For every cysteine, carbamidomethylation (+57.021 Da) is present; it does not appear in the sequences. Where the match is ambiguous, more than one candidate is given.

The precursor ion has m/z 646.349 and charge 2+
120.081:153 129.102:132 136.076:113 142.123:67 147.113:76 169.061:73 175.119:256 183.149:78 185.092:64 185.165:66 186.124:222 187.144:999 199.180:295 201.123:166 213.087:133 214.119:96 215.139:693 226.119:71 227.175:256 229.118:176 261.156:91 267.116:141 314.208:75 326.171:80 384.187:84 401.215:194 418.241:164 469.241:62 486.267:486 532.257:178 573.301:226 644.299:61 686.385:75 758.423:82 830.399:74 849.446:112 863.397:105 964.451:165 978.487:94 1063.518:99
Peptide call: TLVEYLSPGANK
Conf.: high
PTMs: none | Bond coverage: 8 of 11 | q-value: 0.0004 | Source protein: Coatomer subunit epsilon (LOC118273993, A0A9R0EBI3) | Residues: 77-88 | Precursor neutral mass: 1290.683 Da
Assignments: 129.102 [y1-H2O] | 136.076 [imm(Y)] | 147.113 [y1] | 185.092 [int SP] | 187.144 [a2] | 201.123 [int LS] | 215.139 [b2] | 226.119 [int PGA] | 229.118 [int VE] | 261.156 [y2] | 314.208 [b3] | 469.241 [y5-NH3] | 486.267 [y5] | 573.301 [y6] | 686.385 [y7] | 849.446 [y8] | 978.487 [y9]

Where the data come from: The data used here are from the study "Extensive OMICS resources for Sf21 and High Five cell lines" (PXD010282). The study's record names Spodoptera frugiperda and Trichoplusia ni. The sample: strain: Sf21; material: cells; extract: tryptic peptides, high pH reversed-phase prefractionated; method: MaxQuant Andromeda peak list, HCD FTMS. Digestion enzyme: trypsin. These are deconvoluted peaks, so an ion of higher charge, the precursor included, can appear at its 1+ m/z.